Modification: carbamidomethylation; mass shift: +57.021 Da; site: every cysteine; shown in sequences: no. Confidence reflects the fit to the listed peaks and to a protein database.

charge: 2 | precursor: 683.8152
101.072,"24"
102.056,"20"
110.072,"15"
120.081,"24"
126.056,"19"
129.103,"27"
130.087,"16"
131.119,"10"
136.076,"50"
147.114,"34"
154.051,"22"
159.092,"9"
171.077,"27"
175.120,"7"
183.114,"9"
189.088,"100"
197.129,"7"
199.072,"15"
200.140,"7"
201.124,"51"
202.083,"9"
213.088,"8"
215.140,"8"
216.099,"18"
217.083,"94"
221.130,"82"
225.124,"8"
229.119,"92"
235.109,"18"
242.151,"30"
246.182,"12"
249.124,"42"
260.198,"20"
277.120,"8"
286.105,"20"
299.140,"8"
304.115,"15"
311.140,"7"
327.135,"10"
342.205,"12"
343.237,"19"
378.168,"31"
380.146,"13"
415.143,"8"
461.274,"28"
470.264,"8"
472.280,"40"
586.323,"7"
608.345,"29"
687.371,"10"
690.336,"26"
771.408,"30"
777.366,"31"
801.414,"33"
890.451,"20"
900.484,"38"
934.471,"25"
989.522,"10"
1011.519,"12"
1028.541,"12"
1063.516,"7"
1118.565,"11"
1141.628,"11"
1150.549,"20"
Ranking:
1. SESEYYFSQVK	very strong
PTMs: none
Molecular formula: C62H87N13O22
Calculated monoisotopic mass: 1365.6089 Da
Explained intensity: 40%
Backbone bonds with an ion: 8 of 10
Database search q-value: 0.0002
Source protein: Ccc1p (CCC1, Q59SS1)
Location: 148-158
Organism: Candida albicans
Observed mass: 1365.616 Da
Peak identities: {"immonium Q": 101.072, "immonium E": 102.056, "immonium F": 120.081, "y1-H2O": 129.103, "y1-NH3": 130.087, "immonium Y": 136.076, "y1": 147.114, "a2": 189.088, "b2-H2O": 199.072, "b2": 217.083, "y2": 246.182, "b3-H2O": 286.105, "b3": 304.115, "internal SEY": 380.146, "y4": 461.274, "y5": 608.345, "y6": 771.408, "y7": 934.471, "y8": 1063.516, "y9": 1150.549}
Likely interfering peptide: TFEVISPSTEEK/2 at m/z 683.84, with b2 249.124, b3 378.168, y6 690.336, y7 777.366, y8 890.451, y9 989.522, y10 1118.565

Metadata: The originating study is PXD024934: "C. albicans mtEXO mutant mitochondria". Organism(s): Candida albicans. Sample details: material: isolated mitochondria; extract: FASP trypsin digest. Proteins were digested with trypsin. Fragmentation was carried out by HCD, with LTQ Orbitrap Elite as the instrument.